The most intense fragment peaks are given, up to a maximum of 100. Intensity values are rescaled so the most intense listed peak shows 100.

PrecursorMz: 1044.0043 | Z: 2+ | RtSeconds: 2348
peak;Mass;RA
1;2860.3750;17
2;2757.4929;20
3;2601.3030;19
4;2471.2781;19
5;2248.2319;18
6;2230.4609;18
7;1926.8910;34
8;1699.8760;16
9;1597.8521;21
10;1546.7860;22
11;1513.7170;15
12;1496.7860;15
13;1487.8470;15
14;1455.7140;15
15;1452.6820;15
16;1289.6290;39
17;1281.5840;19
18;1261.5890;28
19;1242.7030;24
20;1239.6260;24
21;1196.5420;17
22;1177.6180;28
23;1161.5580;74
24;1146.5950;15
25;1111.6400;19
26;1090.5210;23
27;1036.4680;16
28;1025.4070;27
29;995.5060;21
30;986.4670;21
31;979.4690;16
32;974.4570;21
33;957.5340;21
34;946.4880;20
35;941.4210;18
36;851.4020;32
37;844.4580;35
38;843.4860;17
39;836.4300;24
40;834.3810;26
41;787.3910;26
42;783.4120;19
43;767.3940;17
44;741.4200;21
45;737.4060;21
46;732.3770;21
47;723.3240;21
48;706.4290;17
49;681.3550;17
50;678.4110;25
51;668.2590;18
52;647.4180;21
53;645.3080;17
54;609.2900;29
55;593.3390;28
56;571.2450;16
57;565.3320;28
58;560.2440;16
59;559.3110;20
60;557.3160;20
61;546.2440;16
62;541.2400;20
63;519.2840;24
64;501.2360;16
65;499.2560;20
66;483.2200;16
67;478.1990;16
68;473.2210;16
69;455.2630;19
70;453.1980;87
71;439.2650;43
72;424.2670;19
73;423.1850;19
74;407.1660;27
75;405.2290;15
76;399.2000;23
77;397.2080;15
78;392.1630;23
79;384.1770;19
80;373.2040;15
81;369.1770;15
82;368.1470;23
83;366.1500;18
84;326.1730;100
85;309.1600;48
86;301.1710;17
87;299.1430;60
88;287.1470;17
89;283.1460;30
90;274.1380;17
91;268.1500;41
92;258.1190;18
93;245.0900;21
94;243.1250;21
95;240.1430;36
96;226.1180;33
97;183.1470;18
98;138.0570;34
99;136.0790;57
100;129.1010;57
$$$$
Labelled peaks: 368.15 is y3 +YGE; 593.34 is b6; 706.43 is b7 +L; 1111.64 is b10 +KNY; 1242.70 is b11 +M; 136.08 is Y immonium
Candidate sequences:
1) GPIPEVLKNYMDAQYYGE (0.90)
Formula: C95H139N21O30S | Calculated mass: 2085.9717 Da | Mass error: +10.7 ppm | Explained intensity: 7% | Bonds covered: 5 of 17 | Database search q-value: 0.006 | Species: Homo sapiens | Measured neutral mass: 2085.994 Da | Residues whose order the peaks leave open: G1-V6, K8-Y10, D12-Y15, Y16-E18

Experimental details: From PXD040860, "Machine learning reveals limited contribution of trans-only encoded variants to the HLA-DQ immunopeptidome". Species of origin: Homo sapiens. The sample: run type: fraction series; strain: IHW09043; material: HLA-homozygous B lymphoblastoid cells; medium: RPMI with 15% fetal bovine serum and sodium pyruvate; extract: HLA-DQ-bound peptides (SPVL3 antibody affinity eluate); fraction: RP-HPLC fraction 25. Note that the peptides were measured with no protease digestion. Instrument used: TripleTOF 5600.